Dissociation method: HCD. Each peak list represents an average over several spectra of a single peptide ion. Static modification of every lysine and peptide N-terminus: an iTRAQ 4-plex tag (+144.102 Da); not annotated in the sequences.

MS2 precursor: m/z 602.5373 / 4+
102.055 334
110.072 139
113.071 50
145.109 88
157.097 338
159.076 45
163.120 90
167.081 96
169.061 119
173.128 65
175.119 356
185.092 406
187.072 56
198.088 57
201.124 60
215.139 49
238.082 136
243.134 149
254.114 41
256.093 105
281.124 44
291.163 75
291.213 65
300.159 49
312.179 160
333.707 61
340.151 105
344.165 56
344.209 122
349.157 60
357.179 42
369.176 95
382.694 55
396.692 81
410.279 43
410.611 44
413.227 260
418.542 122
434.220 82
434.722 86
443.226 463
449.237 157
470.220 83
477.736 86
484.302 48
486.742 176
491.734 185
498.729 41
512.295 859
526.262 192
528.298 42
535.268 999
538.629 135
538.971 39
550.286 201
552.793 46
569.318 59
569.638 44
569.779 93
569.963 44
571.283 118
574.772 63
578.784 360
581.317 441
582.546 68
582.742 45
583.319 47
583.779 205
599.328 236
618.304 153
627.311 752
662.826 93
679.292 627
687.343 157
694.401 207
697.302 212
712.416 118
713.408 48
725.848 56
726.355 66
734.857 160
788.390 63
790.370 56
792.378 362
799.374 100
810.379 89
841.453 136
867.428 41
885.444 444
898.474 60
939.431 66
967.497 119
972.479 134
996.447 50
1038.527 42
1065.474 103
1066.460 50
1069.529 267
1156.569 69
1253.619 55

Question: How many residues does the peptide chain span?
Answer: The peptide is 21 residues long.

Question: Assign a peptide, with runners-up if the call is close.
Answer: AQS[Phospho]VSLEGSAPSPSPTHTHHR
Est. probability: 0.99

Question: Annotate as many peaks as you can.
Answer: 102.055 = immonium E; 110.072 = immonium H; 145.109 = cleaved tag; 157.097 = internal PS-CO; 159.076 = internal SA; 167.081 = internal PS-H2O; 169.061 = internal EG-H2O; 173.128 = internal SL-CO; 175.119 = y(1); 185.092 = internal PS; 187.072 = internal EG; 201.124 = internal SL; 215.139 = internal LE-CO; 243.134 = internal LE; 300.159 = internal LEG; 312.179 = y(2); 344.209 = b(2); 357.179 = y(9)³⁺; 369.176 = internal PSPS; 413.227 = b(3)-H3PO4; 418.542 = y(11)³⁺; 434.220 = y(7)-H2O²⁺; 434.722 = y(7)-H2O²⁺ M+1; 443.226 = y(7)²⁺; 449.237 = y(3); 477.736 = y(8)-H2O²⁺; 486.742 = y(8)²⁺; 512.295 = b(4)-H3PO4; 526.262 = y(9)-H2O²⁺; 535.268 = y(9)²⁺; 550.286 = y(4); 569.779 = y(10)-H2O²⁺; 578.784 = y(10)²⁺; 599.328 = b(5)-H3PO4; 618.304 = y(11)-H2O²⁺; 627.311 = y(11)²⁺; 662.826 = y(12)²⁺; 679.292 = b(5)-H2O; 687.343 = y(5); 697.302 = b(5); 712.416 = b(6)-H3PO4; 713.408 = b(6)-H3PO4 M+1; 725.848 = y(14)-H2O²⁺; 726.355 = y(14)-H2O²⁺ M+1; 734.857 = y(14)²⁺; 788.390 = y(6); 790.370 = y(15)-H2O²⁺; 792.378 = b(6)-H2O; 799.374 = y(15)²⁺; 810.379 = b(6); 841.453 = b(7)-H3PO4; 867.428 = y(7)-H2O; 885.444 = y(7); 898.474 = b(8)-H3PO4; 939.431 = b(7); 972.479 = y(8); 996.447 = b(8); 1065.474 = b(9)-H2O; 1066.460 = b(9)-NH3; 1069.529 = y(9); 1156.569 = y(10); 1253.619 = y(11)

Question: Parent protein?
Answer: RAS guanyl-releasing protein 2 (Rasgrp2, Q9QUG9), residues 552 to 572.

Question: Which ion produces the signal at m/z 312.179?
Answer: The peak at m/z 312.179 is y(2): the last 2 residues (HR), charge 1+.

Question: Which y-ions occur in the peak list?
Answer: y1, y2, y3, y4, y5, y6, y7, y8, y9, y10, y11, y12, y14 and y15.

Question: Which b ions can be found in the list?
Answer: b2, b5, b6, b7 and b8.